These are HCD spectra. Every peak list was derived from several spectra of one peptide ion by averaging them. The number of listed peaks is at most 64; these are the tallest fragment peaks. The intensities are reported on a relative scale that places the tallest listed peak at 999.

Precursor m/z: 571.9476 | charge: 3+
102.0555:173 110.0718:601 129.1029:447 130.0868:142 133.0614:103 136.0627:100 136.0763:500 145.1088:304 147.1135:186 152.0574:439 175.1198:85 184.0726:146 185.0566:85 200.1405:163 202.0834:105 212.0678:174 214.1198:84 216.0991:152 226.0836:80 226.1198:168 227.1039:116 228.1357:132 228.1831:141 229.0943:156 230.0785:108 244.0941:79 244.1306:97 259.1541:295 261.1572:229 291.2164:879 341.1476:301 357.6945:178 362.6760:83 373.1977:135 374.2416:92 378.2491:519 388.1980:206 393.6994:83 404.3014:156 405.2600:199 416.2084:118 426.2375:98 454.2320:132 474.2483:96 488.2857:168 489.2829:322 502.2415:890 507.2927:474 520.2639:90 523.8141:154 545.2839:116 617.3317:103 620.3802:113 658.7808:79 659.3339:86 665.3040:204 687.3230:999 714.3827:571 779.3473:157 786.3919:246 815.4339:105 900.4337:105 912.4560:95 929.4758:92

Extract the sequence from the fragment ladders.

At charge 3+, a precursor m/z of 571.9476 gives a neutral mass of 1712.821 Da.

In the y series, reading runs from the C-terminus and begins at water plus a proton (19.018):
y1 291.2164: +272.1986 = K(+144.10)
y2 378.2491: +87.0327 = S
y3 507.2927: +129.0436 = E
y4 620.3802: +113.0875 = L/I
From the last y ion to the intact peptide (MH+): 1093.45 = residues left unassigned

b series (read from the N-terminus; start 1.007, a proton):
b1 259.1541: +258.1468 = N with the terminal +144.10
b2 373.1977: +114.0436 = N
b3 502.2415: +129.0438 = E
b4 665.3040: +163.0625 = Y
b5 779.3473: +114.0433 = N

The complement of y 620.3802 lies 315.11 from b 779.3473: possibly E + W (order not shown)

Together the steps give [iTRAQ4plex]-NNEYN(315.11 Da)LESK[iTRAQ4plex], with each open stretch written as its mass. Each L may be isoleucine.

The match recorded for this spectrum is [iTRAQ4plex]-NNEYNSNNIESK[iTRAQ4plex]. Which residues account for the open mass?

Gap 315.11 -> SNN (315.118)
Whole peptide: calculated 1712.821 Da, measured 1712.821.

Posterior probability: 99%
Peak assignments: imm E (102.0555), imm Y (136.0763), tag ion (145.1088), b1 (259.1541), y1 (291.2164), b2 (373.1977), y2 (378.2491), a3 (474.2483), y3-18 (489.2829), b3 (502.2415), y3 (507.2927), y4 (620.3802), b4 (665.3040), b5 (779.3473)